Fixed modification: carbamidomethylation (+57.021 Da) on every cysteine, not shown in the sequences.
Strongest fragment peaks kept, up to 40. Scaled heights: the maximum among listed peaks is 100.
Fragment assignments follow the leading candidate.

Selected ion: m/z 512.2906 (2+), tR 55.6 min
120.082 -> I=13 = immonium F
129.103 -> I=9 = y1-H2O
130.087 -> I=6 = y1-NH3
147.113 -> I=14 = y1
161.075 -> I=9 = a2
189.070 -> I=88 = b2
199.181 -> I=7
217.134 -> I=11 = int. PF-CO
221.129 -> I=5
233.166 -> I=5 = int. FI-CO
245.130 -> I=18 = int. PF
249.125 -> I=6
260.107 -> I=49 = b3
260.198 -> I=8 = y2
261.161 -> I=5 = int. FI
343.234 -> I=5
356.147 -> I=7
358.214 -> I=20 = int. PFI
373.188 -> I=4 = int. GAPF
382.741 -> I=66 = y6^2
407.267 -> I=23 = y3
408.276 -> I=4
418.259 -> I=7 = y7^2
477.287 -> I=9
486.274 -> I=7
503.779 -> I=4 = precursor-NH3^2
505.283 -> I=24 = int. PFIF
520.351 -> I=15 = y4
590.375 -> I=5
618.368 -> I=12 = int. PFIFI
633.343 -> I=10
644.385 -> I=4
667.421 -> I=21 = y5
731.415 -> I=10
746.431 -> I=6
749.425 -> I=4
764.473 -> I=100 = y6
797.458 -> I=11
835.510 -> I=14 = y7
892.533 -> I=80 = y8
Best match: MGAPFIFIK
Probability correct: 99%
Modified residues: none
Formula: C51H78N10O10S
Monoisotopic mass: 1022.5623 Da
Share of listed intensity explained: 86%
Bonds covered: 8 of 8
Protein: Ribitol-5-phosphate xylosyltransferase 1 (RXYLT1, Q9Y2B1)
Residues: 379-387
Organism: Homo sapiens
Precursor neutral mass: 1022.567 Da
Residues the ladder does not order: none

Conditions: Sampled organism(s): Homo sapiens. Precursors were fragmented using HCD.